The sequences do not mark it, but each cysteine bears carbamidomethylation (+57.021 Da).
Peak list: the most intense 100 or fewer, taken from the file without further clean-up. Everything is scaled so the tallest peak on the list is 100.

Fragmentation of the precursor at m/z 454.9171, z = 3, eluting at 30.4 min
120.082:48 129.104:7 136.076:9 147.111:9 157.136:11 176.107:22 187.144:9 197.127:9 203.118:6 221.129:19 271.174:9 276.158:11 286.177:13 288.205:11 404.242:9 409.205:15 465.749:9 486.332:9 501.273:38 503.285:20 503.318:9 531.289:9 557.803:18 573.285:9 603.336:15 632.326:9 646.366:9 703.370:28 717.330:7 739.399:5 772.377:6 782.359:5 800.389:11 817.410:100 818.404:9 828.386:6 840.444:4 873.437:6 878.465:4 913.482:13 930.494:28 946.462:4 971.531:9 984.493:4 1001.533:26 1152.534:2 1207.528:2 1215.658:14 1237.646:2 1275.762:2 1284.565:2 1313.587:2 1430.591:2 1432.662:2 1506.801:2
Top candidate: FTIAINAEAREK
Certainty: 99%
Molecular formula: C60H99N17O19; Calculated monoisotopic mass: 1361.7303 Da; Precursor mass error: -0.6 ppm; Bonds covered: 10 of 11; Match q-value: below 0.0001; Order taken from the database: A9-R10
Labelled peaks: imm(F) 120.082, y1 147.111, a2 221.129, y2 276.158, y7^2 409.205, y8^2 465.749, y9^2 501.273, y4 503.285, y10^2 557.803, y5 632.326, y6 703.370, y7-NH3 800.389, y7 817.410, b9-H2O 913.482, y8 930.494, y9-NH3 984.493, y9 1001.533, y11 1215.658

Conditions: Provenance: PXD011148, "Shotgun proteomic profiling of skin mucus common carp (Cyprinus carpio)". The sample derives from Cyprinus carpio. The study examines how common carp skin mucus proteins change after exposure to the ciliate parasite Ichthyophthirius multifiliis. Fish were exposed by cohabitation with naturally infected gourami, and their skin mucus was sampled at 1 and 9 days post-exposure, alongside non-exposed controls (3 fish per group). Experimental condition: material: skin mucus; treatment: Ichthyophthirius multifiliis exposure by cohabitation; time: 9 days post-exposure; group: exposed 9 days. Cleaved with trypsin. Data acquired on TripleTOF 5600.